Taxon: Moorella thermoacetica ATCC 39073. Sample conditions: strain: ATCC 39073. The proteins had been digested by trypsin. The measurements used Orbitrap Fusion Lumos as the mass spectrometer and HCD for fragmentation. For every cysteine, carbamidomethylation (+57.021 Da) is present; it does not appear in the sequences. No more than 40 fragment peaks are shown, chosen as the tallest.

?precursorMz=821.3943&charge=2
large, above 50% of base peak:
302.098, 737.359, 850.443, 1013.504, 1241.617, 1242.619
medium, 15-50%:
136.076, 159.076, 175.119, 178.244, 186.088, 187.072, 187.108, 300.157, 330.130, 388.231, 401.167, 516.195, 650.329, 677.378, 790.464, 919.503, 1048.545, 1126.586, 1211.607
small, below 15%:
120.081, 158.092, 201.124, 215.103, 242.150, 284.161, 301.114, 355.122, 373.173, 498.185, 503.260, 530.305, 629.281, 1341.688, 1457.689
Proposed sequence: IADMYEEIFAGINR
Match confidence: high
Could also be: none
Share of listed intensity explained: 23% | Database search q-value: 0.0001 | Protein: GTP cyclohydrolase 1 (folE, Q2RLE7) | Protein's organism: Moorella thermoacetica | Neutral mass: 1640.774 Da | Order taken from the database: I1-A2, A10-N13
Assignments: 120.081 is immonium F, 136.076 is immonium Y, 158.092 is y1-NH3, 175.119 is y1, 242.150 is int. AGI, 300.157 is b3, 530.305 is y5, 677.378 is y6, 790.464 is y7, 919.503 is y8, 1048.545 is y9, 1211.607 is y10, 1457.689 is y12
Probable second peptide in the scan: NADVDLYISFDNVR (2+), giving 186.088 is b2, 301.114 is b3, 388.231 is y3, 503.260 is y4, 650.329 is y5, 737.359 is y6, 850.443 is y7, 1013.504 is y8, 1126.586 is y9, 1241.617 is y10